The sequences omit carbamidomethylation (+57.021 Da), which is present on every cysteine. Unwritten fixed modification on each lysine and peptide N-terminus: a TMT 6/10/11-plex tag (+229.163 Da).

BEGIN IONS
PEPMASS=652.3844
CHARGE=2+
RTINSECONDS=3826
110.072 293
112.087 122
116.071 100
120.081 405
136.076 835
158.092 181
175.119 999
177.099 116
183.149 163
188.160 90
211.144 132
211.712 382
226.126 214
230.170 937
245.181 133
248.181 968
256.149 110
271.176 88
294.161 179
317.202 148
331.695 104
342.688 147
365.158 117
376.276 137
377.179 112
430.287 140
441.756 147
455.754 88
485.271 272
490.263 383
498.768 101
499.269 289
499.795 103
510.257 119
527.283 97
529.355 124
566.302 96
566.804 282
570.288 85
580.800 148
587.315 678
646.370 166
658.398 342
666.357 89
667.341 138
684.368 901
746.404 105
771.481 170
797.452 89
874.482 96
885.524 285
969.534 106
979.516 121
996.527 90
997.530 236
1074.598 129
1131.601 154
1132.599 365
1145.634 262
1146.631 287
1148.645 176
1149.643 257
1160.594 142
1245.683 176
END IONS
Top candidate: SLVELNMIR
ID confidence: high
Other contenders: nothing close
PTMs: only the fixed ones
Explained intensity: 25%
Bonds covered: 7 of 8
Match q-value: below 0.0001
Source protein: Iron-sulfur cluster carrier protein (Synpcc7942_1105, Q31P84)
Position in protein: 23-31
Fragment ions: 112.087 -> immonium R-17, 158.092 -> y1-17, 175.119 -> y1, 230.170 -> tag ion, 271.176 -> y2-17, 317.202 -> b1, 430.287 -> b2, 529.355 -> b3, 646.370 -> y5, 658.398 -> b4, 771.481 -> b5, 874.482 -> y7, 885.524 -> b6
Likely co-fragmented peptide: RFETFSYLPPLSDR/3 at m/z 653.02, with 377.179 -> y3, 490.263 -> y4, 587.315 -> y5, 684.368 -> y6, 797.452 -> y7, 997.530 -> b6, 1160.594 -> b7

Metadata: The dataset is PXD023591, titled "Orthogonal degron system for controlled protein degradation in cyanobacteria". The sample under study is from Synechococcus elongatus PCC 7942 = FACHB-805. The sample: strain: PCC 7942; method: TMT labelling, nanoLC-MS/MS Q Exactive HF-X, HCD DDA; mixed conditions: uninduced, 2 h induced, 4 h induced degron system (3 replicates each). The enzyme used for digestion was trypsin.